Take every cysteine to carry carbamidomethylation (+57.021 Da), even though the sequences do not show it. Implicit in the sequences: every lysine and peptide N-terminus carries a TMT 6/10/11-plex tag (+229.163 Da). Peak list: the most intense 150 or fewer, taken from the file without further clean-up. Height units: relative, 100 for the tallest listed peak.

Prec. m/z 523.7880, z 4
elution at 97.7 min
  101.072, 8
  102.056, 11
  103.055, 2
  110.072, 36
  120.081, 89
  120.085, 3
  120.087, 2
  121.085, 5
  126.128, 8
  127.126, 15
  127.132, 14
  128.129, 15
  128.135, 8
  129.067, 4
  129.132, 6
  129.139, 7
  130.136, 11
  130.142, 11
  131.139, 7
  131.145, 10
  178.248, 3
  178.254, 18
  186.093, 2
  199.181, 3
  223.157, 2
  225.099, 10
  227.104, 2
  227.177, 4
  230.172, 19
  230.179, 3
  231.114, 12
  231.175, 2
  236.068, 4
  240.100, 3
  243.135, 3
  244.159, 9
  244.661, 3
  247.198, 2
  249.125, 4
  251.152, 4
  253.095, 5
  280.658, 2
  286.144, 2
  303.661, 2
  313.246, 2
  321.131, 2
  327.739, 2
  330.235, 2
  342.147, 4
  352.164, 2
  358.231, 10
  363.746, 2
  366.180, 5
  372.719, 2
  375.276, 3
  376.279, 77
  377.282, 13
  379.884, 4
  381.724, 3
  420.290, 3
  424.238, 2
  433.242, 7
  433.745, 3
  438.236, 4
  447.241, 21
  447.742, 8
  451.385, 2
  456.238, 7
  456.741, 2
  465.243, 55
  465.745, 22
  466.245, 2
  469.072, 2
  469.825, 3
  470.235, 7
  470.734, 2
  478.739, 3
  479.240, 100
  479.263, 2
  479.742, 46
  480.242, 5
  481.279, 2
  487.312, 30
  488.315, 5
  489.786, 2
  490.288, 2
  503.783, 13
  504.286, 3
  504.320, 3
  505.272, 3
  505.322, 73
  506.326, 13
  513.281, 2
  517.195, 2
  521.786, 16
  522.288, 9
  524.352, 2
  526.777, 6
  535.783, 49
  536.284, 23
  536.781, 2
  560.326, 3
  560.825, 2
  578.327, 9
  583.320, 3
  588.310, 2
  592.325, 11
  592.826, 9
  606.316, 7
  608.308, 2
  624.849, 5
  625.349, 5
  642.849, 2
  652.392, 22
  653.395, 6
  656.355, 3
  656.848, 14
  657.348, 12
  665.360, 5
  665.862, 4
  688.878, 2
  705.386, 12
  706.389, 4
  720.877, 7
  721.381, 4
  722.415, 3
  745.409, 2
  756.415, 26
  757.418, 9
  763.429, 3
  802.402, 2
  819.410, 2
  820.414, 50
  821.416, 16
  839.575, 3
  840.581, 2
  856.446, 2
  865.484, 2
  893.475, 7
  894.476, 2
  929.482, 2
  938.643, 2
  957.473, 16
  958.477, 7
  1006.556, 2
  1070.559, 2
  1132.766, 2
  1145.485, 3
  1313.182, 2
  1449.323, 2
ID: QM(+15.99)TVDHLIEQFEK - high, 99%
Mods: oxidation on M2
Chemical formula: C87[13C]8H152N20[15N]2O28S
Monoisotopic mass: 2091.1076 Da
Mass error: +7.3 ppm
Share of listed intensity explained: 75%
Bond coverage: 12 of 12
Protein's organism: Desulfitobacterium hafniense
Identified fragments: 101.072 imm Q, 102.056 imm E, 110.072 imm H, 120.081 imm F, 121.085 imm F isotope, 126.128 reporter, 127.126 reporter, 127.132 reporter, 128.129 reporter, 128.135 reporter, 129.132 reporter, 129.139 reporter, 130.136 reporter, 130.142 reporter, 131.139 reporter, 131.145 reporter, 199.181 int(LI-CO), 223.157 int(HL-CO), 225.099 int(DH-CO), 227.177 int(LI), 230.172 intact tag, 231.175 intact tag isotope, 243.135 int(IE), 244.159 y2-H2O^2+, 244.661 y2-H2O^2+ isotope, 251.152 int(HL), 253.095 int(DH), 330.235 a1, 352.164 int(VDH), 358.231 b1, 366.180 int(DHL), 376.279 y1, 377.282 y1 isotope, 381.724 y4-H2O^2+, 470.235 b6-H2O^2+, 470.734 b6-H2O^2+ isotope, 479.240 b6^2+, 479.263 int(DHLI), 479.742 b6^2+ isotope, 480.242 b6^2+ 2nd isotope, 487.312 y2-H2O, 488.315 y2-H2O isotope, 505.272 b2, 505.322 y2, 506.326 y2 isotope, 526.777 b7-H2O^2+, 535.783 b7^2+, 536.284 b7^2+ isotope, 536.781 b7^2+ 2nd isotope, 578.327 a3, 583.320 b8-H2O^2+, 588.310 b3-H2O, 592.325 b8^2+, 592.826 b8^2+ isotope, 606.316 b3, 652.392 y3, 653.395 y3 isotope, 656.848 b9^2+, 657.348 b9^2+ isotope, 705.386 b4, 706.389 b4 isotope, 720.877 b10^2+, 721.381 b10^2+ isotope, 756.415 b5-CH4SO, 757.418 b5-CH4SO isotope, 763.429 y4-NH3, 802.402 b5-H2O, 820.414 b5, 821.416 b5 isotope, 893.475 b6-CH4SO, 894.476 b6-CH4SO isotope, 929.482 a6, 957.473 b6, 958.477 b6 isotope, 1006.556 b7-CH4SO, 1070.559 b7

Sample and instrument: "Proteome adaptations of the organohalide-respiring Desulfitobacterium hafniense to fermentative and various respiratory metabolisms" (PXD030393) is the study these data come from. Organism(s): Desulfitobacterium hafniense DCB-2. The sample: strain: DCB-2; material: cells; extract: OFF-Gel peptide fraction; fraction: 03. Protein digestion was performed with trypsin. Peptides were fragmented with HCD and the spectra were recorded on Orbitrap Fusion Lumos.